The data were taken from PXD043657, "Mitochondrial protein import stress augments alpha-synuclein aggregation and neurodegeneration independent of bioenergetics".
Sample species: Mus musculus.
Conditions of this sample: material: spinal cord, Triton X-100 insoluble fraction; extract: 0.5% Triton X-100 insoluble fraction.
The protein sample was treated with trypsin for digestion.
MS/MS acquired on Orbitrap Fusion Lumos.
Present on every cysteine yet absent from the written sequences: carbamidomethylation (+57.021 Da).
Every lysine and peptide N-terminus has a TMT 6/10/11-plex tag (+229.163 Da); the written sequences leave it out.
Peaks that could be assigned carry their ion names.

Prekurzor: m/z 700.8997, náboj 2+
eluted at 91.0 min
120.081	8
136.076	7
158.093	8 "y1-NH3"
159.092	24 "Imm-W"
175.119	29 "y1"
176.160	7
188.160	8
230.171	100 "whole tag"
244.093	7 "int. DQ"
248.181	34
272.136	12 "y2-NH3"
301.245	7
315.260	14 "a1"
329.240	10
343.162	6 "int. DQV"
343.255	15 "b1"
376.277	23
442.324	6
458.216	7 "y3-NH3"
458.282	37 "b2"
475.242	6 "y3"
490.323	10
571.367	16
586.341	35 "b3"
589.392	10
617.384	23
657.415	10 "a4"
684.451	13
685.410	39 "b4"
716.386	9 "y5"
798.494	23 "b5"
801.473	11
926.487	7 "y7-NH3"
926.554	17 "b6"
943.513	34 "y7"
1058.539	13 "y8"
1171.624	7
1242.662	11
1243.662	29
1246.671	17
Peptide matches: {"LDQVLQWNR": "very strong, 99%"}
Modified residues: only the fixed ones | Formula: C60[13C]4H102N17[15N]O17 | Calculated mass: 1399.7775 Da | Mass error: +5.2 ppm | Share of listed intensity explained: 64% | Organism: Mus musculus | Measured neutral mass: 1399.785 Da